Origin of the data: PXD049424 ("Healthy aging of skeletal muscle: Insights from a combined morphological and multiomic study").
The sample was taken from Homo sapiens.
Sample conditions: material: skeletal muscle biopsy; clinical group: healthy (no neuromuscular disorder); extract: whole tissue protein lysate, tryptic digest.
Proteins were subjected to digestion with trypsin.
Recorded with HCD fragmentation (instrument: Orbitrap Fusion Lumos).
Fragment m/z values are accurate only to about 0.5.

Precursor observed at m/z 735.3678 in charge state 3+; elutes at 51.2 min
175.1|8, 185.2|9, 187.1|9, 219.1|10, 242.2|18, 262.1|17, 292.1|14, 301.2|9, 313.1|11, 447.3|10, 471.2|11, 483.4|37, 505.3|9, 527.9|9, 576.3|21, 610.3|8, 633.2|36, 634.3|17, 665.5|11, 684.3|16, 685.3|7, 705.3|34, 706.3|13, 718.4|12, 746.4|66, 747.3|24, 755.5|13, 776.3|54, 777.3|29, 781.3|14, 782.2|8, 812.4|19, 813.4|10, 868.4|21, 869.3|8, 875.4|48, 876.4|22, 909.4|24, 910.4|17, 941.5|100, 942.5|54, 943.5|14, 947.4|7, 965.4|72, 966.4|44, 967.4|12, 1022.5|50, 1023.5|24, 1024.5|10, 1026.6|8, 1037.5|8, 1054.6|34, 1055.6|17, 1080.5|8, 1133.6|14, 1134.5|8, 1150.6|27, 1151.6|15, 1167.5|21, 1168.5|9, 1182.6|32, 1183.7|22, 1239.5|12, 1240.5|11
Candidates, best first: {"RVLAEDAGEIQFVAENAESR": "99%"}
Formula: C93H150N28O34; Monoisotopic mass: 2203.0869 Da; Intensity explained: 58%; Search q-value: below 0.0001; Protein's organism: Homo sapiens; Order taken from the database: R1-L3, A4-D6, N16-E18
Fragment ions:
| m/z | ion |
|---|---|
| 175.1 | y1+ |
| 185.2 | b3++ |
| 262.1 | y2+ |
| 471.2 | b9++ |
| 527.9 | b10++ |
| 576.3 | y5+ |
| 665.5 | b12++ |
| 684.3 | b6+ |
| 685.3 | b6+ isotope |
| 705.3 | y6+ |
| 706.3 | y6+ isotope |
| 755.5 | b7+ |
| 776.3 | y7+ |
| 777.3 | y7+ isotope |
| 812.4 | b8+ |
| 813.4 | b8+ isotope |
| 875.4 | y8+ |
| 876.4 | y8+ isotope |
| 909.4 | y17-H2O++ |
| 941.5 | b9+ |
| 942.5 | b9+ isotope |
| 1022.5 | y9+ |
| 1023.5 | y9+ isotope |
| 1026.6 | a10+ |
| 1037.5 | b10-NH3+ |
| 1054.6 | b10+ |
| 1055.6 | b10+ isotope |
| 1133.6 | y10-NH3+ |
| 1134.5 | y10-NH3+ isotope |
| 1150.6 | y10+ |
| 1151.6 | y10+ isotope |
| 1182.6 | b11+ |
| 1183.7 | b11+ isotope |